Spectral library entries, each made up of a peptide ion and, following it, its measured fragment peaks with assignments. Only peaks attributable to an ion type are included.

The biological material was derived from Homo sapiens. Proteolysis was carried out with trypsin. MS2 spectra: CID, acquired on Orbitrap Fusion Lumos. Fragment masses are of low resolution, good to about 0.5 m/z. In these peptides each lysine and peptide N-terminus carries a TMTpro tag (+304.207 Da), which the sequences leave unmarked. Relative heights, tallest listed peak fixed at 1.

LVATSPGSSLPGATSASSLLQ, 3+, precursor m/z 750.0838
260.2|0.03 y2
509.3|0.14 b8^2
588.3|0.07 b3
600.3|1.00 b10-18^2 or y6-18
609.4|0.35 b10^2
618.2|0.03 y6
688.3|0.02 y7-17
689.5|0.08 b4
705.4|0.05 y7
721.9|0.11 b13^2
758.4|0.07 b5-18
772.5|0.07 b14^2
776.4|0.19 b5
807.0|0.10 b15-18^2
851.5|0.03 b16^2
895.0|0.08 b17^2
986.1|0.21 b19-18^2
995.2|0.06 b19^2
1031.5|0.89 y11
1032.5|0.20 y11 M+1
1051.7|0.43 b20^2
1217.7|0.13 b10
Certainty: 99%